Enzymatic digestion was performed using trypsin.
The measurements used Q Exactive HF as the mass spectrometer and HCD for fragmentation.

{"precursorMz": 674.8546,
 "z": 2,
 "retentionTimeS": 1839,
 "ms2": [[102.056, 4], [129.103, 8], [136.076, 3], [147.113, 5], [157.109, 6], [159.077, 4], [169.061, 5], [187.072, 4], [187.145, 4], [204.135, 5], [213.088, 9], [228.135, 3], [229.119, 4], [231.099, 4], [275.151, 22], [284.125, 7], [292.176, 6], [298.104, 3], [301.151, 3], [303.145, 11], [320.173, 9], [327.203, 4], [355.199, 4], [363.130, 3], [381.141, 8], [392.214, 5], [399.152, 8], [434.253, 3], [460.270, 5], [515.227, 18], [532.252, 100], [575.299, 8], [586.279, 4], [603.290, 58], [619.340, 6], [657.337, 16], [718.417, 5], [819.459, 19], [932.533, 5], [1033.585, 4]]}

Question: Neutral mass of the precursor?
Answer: 1347.695 Da, calculated as (m/z − 1.00728) × 2.

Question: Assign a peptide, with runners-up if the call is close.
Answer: EGETITVNLSGTK, 99%

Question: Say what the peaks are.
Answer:
m/z 102.056: a1
m/z 129.103: y1-H2O
m/z 147.113: y1
m/z 159.077: a2
m/z 169.061: b2-H2O
m/z 187.072: b2
m/z 298.104: b3-H2O
m/z 392.214: y4
m/z 399.152: b4-H2O
m/z 619.340: y6
m/z 718.417: y7
m/z 819.459: y8
m/z 932.533: y9
m/z 1033.585: y10

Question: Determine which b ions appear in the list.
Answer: b2.

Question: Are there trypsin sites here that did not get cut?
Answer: None.

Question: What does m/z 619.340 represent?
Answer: The ion observed at m/z 619.340 is y6. It represents the last 6 residues (NLSGTK), charge 1+.